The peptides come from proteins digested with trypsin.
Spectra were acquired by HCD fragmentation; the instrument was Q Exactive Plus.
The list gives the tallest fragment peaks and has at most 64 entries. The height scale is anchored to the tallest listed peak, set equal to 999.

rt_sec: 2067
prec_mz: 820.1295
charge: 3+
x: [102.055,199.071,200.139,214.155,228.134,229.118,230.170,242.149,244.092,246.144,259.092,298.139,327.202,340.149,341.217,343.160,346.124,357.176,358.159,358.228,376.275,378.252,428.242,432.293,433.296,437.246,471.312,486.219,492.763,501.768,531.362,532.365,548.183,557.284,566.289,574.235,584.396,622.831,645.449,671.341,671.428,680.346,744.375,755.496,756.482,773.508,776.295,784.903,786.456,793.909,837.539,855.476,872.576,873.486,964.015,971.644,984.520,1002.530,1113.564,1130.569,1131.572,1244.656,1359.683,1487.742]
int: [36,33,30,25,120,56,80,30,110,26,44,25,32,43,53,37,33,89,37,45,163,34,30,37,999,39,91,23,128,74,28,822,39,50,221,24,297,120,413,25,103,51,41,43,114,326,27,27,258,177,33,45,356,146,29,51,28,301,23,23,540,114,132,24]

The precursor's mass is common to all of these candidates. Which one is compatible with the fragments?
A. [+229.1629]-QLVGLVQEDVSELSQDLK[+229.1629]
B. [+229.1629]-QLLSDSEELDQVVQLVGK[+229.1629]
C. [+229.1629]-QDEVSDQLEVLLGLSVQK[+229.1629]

B
b and y ions matched to peaks: 3 for A, 18 for B and 2 for C.

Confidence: 99%
Labelled peaks: 102.055: Imm-E, 200.139: internal QV-28, 214.155: internal QL-28, 228.134: internal QV, 229.118: internal LD, 230.170: intact tag, 242.149: internal QL, 244.092: internal DQ, 259.092: internal EE, 327.202: internal QVV, 340.149: internal ELD-18, 341.217: internal VQL, 343.160: internal DQV, 346.124: internal SEE, 357.176: internal LDQ, 358.159: internal ELD, 358.228: b1, 376.275: y1, 433.296: y2, 471.312: b2, 486.219: internal ELDQ, 532.365: y3, 584.396: b3, 645.449: y4, 671.428: b4, 756.482: y5-17, 773.508: y5, 786.456: b5, 855.476: b6-18, 872.576: y6, 873.486: b6, 971.644: y7, 984.520: b7-18, 1002.530: b7, 1113.564: b8-18, 1131.572: b8, 1244.656: b9, 1359.683: b10, 1487.742: b11